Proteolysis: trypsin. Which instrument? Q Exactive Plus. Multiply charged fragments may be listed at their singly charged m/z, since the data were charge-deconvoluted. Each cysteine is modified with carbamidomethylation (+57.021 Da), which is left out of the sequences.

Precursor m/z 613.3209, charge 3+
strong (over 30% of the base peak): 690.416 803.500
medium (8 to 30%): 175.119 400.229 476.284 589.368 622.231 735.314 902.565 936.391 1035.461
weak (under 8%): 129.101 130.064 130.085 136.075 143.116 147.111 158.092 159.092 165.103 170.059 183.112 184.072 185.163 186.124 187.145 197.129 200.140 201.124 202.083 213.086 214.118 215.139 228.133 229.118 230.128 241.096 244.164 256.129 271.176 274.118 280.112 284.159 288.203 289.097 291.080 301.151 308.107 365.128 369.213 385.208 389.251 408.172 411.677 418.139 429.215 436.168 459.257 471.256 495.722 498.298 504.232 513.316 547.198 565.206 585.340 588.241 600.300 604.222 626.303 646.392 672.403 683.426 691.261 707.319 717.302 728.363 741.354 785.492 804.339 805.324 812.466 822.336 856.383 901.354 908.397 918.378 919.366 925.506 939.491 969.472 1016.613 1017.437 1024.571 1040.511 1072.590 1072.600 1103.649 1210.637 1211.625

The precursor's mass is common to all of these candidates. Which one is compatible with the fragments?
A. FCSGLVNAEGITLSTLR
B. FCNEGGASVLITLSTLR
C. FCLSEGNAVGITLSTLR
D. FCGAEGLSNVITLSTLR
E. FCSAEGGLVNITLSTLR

Choice D, FCGAEGLSNVITLSTLR.

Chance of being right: 0.99
Peaks accounted for: 158.092 -> y1-NH3 | 175.119 -> y1 | 183.112 -> internal-LS-H2O | 184.072 -> internal-SN-H2O | 186.124 -> y3-H2O^2+ | 187.145 -> internal-IT-CO | 197.129 -> internal-IT-H2O | 201.124 -> internal-LS | 202.083 -> internal-SN | 214.118 -> internal-NV | 215.139 -> internal-IT | 271.176 -> y2-NH3 | 280.112 -> a2 | 288.203 -> y2 | 289.097 -> internal-CGA | 301.151 -> internal-SNV | 308.107 -> b2 | 365.128 -> b3 | 389.251 -> y3 | 408.172 -> a4 | 418.139 -> internal-CGAE | 436.168 -> b4 | 459.257 -> y4-NH3 | 476.284 -> y4 | 547.198 -> b5-H2O | 565.206 -> b5 | 589.368 -> y5 | 604.222 -> b6-H2O | 622.231 -> b6 | 672.403 -> y6-H2O | 690.416 -> y6 | 707.319 -> a7 | 717.302 -> b7-H2O | 735.314 -> b7 | 785.492 -> y7-H2O | 803.500 -> y7 | 804.339 -> b8-H2O | 902.565 -> y8 | 908.397 -> a9 | 918.378 -> b9-H2O | 919.366 -> b9-NH3 | 936.391 -> b9 | 1016.613 -> y9 | 1035.461 -> b10 | 1103.649 -> y10